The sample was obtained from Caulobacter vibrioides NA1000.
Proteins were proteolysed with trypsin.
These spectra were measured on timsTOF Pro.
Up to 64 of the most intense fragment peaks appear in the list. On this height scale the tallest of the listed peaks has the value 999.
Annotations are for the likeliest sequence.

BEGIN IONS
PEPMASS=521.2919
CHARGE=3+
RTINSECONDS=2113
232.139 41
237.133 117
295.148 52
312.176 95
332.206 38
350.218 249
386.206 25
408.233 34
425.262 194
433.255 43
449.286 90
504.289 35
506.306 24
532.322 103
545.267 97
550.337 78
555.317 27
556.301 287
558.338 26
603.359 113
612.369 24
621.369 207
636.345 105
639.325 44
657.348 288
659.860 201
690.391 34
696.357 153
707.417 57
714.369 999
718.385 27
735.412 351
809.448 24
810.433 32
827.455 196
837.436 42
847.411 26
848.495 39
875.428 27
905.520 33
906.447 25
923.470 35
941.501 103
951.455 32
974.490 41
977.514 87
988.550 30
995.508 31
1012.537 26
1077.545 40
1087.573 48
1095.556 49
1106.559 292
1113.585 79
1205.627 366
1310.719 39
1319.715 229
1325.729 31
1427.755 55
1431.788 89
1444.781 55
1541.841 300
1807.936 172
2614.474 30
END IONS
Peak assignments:
ion	m/z
b2	237.13
y2-NH3	295.15
y2	312.18
b3-H2O	332.21
b3	350.22
y3-NH3	408.23
y3	425.26
b4	449.29
b5-H2O	532.32
b5	550.34
y4	556.30
b6-H2O	603.36
b6	621.37
y5	657.35
y6-H2O	696.36
a7	707.42
y6	714.37
b7-NH3	718.39
b7	735.41
y7-H2O	809.45
y7-NH3	810.43
y7	827.46
b8	848.50
b9	905.52
y8	941.50
b10-H2O	988.55
y9-NH3	995.51
y9	1012.54
y10-H2O	1095.56
y10	1113.59
y12	1325.73
y13-H2O	1444.78
Top hit: VHLVTANLGTMLHR
Match probability: 98%
Could also be: none close
Modifications: none | Molecular formula: C68H116N22O18S | Calculated monoisotopic mass: 1560.8559 Da | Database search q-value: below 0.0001 | Protein match: N-succinylarginine dihydrolase 1 (astB1, Q9AAL4) | Position in protein: 124-137 | Organism: Caulobacter vibrioides | Measured neutral mass: 1560.854 Da